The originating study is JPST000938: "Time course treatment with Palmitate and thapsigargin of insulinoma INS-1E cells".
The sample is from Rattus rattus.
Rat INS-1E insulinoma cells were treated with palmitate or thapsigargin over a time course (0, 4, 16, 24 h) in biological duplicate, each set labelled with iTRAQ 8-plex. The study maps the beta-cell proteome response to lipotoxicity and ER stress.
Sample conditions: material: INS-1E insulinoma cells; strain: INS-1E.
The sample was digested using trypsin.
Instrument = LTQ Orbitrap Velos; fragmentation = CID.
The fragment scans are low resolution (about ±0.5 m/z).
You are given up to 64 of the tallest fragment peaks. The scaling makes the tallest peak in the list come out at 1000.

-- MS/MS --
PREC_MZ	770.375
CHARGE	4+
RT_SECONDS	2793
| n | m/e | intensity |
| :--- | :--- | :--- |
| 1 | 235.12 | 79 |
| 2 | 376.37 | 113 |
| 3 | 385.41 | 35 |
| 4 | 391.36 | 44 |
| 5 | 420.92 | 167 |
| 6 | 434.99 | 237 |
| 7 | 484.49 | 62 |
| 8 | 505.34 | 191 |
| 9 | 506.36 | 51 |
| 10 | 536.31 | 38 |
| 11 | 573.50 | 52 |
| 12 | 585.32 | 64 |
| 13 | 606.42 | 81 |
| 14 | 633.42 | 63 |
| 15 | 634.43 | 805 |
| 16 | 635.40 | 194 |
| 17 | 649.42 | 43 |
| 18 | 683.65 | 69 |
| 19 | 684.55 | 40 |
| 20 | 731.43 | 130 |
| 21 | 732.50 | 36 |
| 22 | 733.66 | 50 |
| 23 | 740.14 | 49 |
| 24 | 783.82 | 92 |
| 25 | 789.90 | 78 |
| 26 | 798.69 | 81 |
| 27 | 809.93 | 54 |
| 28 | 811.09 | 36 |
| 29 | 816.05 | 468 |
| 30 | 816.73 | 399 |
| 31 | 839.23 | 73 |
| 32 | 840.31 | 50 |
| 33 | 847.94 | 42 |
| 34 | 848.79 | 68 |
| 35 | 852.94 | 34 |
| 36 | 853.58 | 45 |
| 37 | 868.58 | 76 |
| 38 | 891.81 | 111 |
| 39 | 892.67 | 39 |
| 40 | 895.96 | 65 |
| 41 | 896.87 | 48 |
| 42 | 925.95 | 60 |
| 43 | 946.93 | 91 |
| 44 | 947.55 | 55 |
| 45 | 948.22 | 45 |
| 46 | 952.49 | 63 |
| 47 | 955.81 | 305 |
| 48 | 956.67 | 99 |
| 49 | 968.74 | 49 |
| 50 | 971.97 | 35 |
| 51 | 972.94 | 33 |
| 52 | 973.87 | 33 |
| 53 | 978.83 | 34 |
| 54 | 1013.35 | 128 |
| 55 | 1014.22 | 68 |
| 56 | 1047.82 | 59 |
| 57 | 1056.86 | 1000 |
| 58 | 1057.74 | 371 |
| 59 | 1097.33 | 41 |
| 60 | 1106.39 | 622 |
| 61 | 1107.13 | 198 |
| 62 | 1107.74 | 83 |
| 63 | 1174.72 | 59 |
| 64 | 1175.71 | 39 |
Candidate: [iTRAQ8plex]-AEEPHVSDQSVFSSEREVLQESER
Assignment confidence: 99%
Other candidates: none
PTMs: an iTRAQ 8-plex tag on the N-terminus; Formula: C122[13C]7H204N37[15N]O49; Monoisotopic mass: 3077.4845 Da; Bond coverage: 11 of 23; Measured neutral mass: 3077.471 Da
Assigned peaks:
b1 376.37
y3 391.36
b5²⁺ 434.99
b6²⁺ 484.49
b2 505.34
b2 13C 506.36
a3 606.42
b3 634.43
b3 13C 635.40
b9²⁺ 649.42
b4 731.43
b4 13C 732.50
y20³⁺ 783.82
y13²⁺ 798.69
b12²⁺ or y21³⁺ 816.05
b5 868.58
y15²⁺ 891.81
y16²⁺ 955.81
y17²⁺ 1013.35
y18²⁺ 1056.86
y19²⁺ 1106.39
y20²⁺ 1174.72